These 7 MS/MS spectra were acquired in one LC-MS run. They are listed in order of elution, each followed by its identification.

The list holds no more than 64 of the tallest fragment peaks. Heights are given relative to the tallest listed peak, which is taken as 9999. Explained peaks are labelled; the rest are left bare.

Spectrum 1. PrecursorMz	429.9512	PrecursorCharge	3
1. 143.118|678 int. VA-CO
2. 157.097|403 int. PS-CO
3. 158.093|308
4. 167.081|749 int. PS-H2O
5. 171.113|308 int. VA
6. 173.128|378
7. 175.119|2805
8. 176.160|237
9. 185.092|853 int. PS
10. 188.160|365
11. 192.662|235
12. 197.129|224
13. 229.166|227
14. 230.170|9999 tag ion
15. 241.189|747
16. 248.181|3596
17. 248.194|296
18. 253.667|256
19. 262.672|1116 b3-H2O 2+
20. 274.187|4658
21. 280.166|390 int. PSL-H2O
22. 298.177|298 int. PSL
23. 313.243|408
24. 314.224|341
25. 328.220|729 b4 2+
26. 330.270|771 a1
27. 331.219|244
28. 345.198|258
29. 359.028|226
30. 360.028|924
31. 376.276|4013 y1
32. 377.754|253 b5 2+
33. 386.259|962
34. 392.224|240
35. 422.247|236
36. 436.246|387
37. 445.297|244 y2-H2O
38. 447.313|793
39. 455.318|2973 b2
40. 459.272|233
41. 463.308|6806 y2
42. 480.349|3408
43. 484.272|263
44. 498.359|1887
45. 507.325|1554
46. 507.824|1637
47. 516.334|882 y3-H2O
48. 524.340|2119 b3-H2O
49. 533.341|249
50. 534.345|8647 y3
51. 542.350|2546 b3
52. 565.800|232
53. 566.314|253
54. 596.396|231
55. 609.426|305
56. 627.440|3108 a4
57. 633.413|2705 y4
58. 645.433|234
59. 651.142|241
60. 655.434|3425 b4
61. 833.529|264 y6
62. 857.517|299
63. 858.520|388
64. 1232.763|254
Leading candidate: K(tmt)PSLVASK(tmt)
Conf.: 0.95

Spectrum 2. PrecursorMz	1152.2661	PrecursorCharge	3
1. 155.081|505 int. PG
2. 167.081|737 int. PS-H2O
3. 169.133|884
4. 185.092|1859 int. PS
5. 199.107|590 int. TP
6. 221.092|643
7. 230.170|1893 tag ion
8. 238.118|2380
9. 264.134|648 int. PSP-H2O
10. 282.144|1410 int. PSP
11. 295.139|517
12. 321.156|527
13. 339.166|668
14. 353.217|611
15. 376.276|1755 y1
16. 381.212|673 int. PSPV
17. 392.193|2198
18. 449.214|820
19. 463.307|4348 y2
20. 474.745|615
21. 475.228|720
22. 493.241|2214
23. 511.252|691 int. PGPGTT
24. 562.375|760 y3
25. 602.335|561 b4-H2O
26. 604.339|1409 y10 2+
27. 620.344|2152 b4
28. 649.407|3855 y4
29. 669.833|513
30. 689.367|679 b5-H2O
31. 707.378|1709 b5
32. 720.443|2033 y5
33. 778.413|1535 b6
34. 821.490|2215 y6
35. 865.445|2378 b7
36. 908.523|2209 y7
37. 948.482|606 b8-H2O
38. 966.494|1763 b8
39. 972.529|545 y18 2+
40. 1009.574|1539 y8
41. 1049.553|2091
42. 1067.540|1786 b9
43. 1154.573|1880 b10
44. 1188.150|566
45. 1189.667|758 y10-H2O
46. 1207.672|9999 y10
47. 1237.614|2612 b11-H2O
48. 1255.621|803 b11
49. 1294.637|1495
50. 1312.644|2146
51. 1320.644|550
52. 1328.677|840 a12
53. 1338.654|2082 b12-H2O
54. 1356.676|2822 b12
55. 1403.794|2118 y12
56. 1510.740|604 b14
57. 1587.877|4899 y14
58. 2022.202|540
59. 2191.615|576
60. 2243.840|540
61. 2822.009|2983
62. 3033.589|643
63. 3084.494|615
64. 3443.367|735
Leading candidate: (tmt)-TSTTSASTTSTTPGPGTTPSPVPTTSTASVSK(tmt) with an M+1 precursor
Conf.: 0.99

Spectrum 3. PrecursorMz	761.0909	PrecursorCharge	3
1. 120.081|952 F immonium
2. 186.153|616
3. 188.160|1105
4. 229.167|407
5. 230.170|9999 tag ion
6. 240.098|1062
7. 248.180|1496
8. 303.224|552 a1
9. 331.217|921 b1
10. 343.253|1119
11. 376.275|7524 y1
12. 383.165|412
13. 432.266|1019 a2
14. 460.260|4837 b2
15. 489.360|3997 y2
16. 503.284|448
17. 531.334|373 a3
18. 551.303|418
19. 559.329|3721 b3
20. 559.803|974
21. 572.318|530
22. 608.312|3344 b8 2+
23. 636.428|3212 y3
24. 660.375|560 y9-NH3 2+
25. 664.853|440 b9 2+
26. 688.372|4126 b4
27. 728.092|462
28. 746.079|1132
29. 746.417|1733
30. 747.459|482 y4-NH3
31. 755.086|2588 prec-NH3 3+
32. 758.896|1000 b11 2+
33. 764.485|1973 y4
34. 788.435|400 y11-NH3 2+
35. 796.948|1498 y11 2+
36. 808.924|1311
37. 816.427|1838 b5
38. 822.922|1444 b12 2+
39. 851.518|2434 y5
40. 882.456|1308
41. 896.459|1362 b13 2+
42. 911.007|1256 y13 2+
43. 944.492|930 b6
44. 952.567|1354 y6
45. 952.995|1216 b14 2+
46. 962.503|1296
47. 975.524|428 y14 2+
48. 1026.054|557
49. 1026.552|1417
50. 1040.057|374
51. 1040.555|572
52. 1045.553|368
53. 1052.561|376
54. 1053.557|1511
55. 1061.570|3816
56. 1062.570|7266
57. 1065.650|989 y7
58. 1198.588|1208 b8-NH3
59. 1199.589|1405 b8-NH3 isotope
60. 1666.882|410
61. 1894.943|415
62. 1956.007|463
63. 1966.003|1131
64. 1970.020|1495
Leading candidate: (tmt)-TEVEQQRDLTSQFLK(tmt) with an M+1 precursor
Conf.: 0.99

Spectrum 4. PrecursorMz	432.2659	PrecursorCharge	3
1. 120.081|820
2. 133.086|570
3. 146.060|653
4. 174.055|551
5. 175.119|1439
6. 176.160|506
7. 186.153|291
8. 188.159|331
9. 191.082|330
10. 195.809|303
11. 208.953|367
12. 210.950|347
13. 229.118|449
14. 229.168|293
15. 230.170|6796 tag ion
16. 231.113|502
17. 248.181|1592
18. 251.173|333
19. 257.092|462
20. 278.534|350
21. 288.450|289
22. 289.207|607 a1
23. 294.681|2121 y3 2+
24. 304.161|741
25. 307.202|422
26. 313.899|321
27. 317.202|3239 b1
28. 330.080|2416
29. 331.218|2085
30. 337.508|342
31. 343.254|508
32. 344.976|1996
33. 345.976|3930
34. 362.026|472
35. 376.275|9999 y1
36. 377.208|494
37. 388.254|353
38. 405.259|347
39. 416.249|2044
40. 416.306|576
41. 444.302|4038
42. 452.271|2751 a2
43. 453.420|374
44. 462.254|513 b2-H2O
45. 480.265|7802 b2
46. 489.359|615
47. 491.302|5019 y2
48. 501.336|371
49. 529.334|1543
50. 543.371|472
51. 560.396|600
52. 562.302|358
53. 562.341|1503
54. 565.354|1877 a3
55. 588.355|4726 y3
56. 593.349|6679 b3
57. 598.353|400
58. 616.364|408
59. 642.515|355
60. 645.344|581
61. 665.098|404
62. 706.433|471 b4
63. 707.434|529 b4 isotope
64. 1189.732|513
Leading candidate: (tmt)-SYLLPDK(tmt) with an M+1 precursor
Conf.: 0.99

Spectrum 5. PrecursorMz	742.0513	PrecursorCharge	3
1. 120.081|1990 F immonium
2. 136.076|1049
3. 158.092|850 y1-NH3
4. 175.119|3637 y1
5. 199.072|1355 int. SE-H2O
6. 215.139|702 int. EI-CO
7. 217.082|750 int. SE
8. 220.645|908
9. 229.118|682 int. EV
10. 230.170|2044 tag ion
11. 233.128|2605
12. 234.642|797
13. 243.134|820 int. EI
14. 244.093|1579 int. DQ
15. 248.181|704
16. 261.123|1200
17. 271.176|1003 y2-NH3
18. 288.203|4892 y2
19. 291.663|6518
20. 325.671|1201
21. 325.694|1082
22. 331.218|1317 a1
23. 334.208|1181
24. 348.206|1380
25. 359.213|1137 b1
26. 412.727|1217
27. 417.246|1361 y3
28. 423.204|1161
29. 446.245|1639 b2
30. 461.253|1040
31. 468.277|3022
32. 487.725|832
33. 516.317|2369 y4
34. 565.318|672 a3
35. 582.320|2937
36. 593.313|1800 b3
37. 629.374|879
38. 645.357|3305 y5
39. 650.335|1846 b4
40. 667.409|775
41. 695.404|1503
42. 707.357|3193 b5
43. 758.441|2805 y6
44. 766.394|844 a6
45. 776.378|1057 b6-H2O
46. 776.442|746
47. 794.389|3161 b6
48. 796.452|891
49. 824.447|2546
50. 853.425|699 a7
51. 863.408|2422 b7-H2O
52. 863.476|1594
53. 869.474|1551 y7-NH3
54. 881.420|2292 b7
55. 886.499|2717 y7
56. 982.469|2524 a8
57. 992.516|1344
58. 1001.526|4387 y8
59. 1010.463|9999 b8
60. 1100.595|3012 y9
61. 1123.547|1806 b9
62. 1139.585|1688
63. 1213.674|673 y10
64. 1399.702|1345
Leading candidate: (tmt)-ESFGGSSEIVDQLEVEIR with an M+1 precursor
Conf.: 0.99

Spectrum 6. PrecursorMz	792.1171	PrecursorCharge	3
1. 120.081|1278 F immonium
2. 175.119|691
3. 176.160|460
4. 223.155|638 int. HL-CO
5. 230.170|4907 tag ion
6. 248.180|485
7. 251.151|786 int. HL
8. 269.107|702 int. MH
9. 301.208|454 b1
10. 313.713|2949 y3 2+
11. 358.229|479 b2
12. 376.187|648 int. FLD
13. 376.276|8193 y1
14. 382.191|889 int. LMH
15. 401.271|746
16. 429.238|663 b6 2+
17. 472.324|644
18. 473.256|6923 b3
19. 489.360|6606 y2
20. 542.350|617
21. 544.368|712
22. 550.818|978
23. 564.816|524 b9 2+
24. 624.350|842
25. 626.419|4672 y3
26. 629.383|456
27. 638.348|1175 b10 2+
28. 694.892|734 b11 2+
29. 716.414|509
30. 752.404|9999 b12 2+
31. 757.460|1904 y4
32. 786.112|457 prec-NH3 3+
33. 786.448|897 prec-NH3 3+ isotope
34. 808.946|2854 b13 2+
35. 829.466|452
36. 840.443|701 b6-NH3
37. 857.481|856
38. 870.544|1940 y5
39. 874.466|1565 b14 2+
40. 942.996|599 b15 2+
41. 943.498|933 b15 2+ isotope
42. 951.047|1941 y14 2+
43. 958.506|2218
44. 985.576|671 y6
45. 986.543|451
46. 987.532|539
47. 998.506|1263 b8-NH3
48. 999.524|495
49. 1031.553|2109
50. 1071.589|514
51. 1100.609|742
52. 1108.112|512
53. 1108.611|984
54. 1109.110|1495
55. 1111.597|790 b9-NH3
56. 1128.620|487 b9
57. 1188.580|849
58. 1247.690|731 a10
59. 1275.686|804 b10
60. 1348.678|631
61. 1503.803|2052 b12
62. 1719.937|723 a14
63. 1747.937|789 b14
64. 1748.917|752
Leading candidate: (tmt)-AGDLRDTGIFLDLMHLK(tmt) with an M+1 precursor
Conf.: 0.99

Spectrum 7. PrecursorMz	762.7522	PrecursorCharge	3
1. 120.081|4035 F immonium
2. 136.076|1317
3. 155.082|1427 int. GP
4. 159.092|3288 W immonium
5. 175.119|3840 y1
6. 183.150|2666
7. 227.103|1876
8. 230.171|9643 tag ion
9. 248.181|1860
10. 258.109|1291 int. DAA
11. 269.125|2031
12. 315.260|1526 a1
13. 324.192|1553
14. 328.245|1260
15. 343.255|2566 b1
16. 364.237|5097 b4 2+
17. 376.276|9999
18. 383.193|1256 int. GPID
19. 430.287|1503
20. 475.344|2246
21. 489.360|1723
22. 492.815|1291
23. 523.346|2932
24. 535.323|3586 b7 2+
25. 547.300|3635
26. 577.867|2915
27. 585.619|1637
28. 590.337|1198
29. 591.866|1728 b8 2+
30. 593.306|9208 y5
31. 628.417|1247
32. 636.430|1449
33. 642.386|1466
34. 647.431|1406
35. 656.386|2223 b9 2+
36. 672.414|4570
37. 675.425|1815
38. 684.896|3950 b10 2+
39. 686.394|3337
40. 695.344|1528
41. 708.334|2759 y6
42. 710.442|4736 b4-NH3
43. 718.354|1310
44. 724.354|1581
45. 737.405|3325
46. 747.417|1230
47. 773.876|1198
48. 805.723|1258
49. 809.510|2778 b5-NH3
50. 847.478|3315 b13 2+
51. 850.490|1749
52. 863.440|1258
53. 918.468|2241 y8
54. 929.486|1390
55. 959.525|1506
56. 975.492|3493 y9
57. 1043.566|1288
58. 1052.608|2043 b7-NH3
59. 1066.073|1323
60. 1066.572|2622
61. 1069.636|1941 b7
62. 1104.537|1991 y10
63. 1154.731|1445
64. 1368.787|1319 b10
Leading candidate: (tmt)-LIRDVWGIEGPIDAAFT(fo)R
Conf.: 0.85

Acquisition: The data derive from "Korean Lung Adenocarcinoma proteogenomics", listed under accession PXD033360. The analysed material came from Homo sapiens. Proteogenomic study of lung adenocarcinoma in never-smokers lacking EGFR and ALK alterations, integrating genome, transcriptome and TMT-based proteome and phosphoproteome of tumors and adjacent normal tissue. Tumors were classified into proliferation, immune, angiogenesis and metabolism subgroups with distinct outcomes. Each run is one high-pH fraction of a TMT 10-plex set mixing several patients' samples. The sample: material: lung tissue; clinical group: never-smoker lung adenocarcinoma without EGFR or ALK alteration; extract: tryptic peptides, high-pH reversed-phase fraction, global proteome; fraction: 14. For digestion, trypsin was used. Note that the data were acquired on Q Exactive with HCD fragmentation.